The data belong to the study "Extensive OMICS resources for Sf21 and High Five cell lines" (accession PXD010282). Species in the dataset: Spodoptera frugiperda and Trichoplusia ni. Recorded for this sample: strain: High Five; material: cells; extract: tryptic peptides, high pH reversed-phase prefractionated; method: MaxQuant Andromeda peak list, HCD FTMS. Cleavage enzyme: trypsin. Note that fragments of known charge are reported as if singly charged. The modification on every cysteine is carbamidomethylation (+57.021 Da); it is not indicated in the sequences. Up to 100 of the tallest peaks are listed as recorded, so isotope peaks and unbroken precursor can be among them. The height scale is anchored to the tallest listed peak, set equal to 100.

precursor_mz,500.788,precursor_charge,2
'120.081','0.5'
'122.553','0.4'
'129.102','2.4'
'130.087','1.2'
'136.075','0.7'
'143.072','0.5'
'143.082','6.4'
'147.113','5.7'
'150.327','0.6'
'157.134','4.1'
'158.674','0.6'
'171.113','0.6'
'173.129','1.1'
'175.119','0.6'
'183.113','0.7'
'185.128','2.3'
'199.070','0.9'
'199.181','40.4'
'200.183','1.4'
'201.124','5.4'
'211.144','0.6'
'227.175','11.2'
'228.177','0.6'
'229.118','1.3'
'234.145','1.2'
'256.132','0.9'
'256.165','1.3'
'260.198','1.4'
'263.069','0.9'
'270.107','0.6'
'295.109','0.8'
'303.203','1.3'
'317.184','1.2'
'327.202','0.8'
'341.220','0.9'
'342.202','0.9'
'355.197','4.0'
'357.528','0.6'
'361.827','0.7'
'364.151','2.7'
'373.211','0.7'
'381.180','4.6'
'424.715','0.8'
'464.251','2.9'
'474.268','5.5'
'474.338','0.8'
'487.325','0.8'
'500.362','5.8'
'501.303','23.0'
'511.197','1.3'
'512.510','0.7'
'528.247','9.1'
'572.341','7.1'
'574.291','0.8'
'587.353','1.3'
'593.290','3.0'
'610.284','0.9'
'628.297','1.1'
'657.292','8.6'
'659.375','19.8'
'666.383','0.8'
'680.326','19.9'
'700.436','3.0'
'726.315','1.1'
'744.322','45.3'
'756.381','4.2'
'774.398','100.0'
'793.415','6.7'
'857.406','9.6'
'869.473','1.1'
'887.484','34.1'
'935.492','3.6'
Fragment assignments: y1 at 147.113, y3 at 303.203, y6 at 572.341, y7 at 659.375, y8 at 774.398, y9 at 887.484, b2 at 227.175, b3 at 342.202, y1-18 at 129.102, y1-17 at 130.087, y9-18 at 869.473, a2 at 199.181, internal-LD-28 at 201.124, internal-LD at 229.118, internal-SAP at 256.132, internal-PTGV at 355.197, a2 iso1 at 200.183, b2 iso1 at 228.177
Peptide call: ILDSAPTGVK (prob. 99%)
Modified residues: none | Molecular formula: C44H77N11O15 | Intensity explained: 54% | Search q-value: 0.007 | Observed mass: 999.561 Da